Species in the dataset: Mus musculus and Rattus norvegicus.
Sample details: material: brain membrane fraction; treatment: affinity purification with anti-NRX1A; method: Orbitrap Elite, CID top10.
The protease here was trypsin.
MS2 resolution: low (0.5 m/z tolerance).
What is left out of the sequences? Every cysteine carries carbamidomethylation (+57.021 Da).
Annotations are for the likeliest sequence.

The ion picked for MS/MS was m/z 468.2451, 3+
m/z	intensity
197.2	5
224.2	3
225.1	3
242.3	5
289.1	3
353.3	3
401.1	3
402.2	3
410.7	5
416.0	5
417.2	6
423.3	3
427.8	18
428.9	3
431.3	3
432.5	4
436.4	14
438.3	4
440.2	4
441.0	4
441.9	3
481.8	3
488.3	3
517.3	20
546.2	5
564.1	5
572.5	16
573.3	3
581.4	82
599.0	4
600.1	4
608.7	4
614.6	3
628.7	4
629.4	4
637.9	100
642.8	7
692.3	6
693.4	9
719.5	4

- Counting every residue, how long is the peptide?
  It contains 11 residues.

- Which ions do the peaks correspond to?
  289.1 = y2 +NR, 417.2 = y3 +Q, 546.2 = y4 +E, 481.8 = y7++ +MRE, 517.3 = y8++ +A, 581.4 = y9++ +Q, 637.9 = y10++ +L, 242.3 = b2 +KL, 224.2 = b2-H2O, 423.3 = b4-H2O, 572.5 = y9-H2O++ or b5

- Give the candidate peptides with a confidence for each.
  KLQAMREEQNR
Confidence in the match: 99%

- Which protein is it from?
  Voltage-dependent P/Q-type calcium channel subunit alpha-1A (Cacna1a, P97445, Mus musculus), residues 1924 to 1934; the same sequence is also encoded elsewhere (other genes: 2).